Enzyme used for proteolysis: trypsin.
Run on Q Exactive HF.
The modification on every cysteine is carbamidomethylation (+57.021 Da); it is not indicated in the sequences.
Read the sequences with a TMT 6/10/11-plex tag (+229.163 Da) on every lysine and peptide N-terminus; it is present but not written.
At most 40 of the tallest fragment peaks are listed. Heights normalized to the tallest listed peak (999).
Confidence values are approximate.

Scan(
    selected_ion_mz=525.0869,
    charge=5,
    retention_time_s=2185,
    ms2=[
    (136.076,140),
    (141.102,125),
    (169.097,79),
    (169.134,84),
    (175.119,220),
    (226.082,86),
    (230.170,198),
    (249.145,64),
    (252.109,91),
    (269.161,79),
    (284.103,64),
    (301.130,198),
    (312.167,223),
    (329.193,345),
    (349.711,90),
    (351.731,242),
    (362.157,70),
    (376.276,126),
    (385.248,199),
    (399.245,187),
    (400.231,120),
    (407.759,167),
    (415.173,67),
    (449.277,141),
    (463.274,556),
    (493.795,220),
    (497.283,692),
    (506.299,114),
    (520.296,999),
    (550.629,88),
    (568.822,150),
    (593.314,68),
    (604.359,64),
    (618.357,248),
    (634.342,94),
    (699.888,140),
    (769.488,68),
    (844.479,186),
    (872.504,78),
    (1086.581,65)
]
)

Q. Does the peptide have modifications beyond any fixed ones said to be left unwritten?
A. Negative.

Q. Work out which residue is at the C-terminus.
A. The residue is arginine (R).

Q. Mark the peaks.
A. 520.30 b8++; 497.28 y5; 463.27 b7++; 329.19 y3; 618.36 b10++; 312.17 y3-NH3; 175.12 y1; 301.13 internal-YH; 230.17 cleaved tag; 399.25 b6++; 844.48 y8; 568.82 b9++; 136.08 imm. Y; 699.89 b11++; 141.10 internal-PA-CO; 400.23 y4; 634.34 y6; 252.11 internal-HN; 349.71 b5++; 550.63 b13+++; 169.10 internal-PA; 593.31 b14+++; 415.17 internal-YHN; 1086.58 y10; 249.15 y5++

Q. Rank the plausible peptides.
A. RPAGSVQNPVYHNQPLHPAPGR
Reliability: very strong, 99%

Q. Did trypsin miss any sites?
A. Count: 0.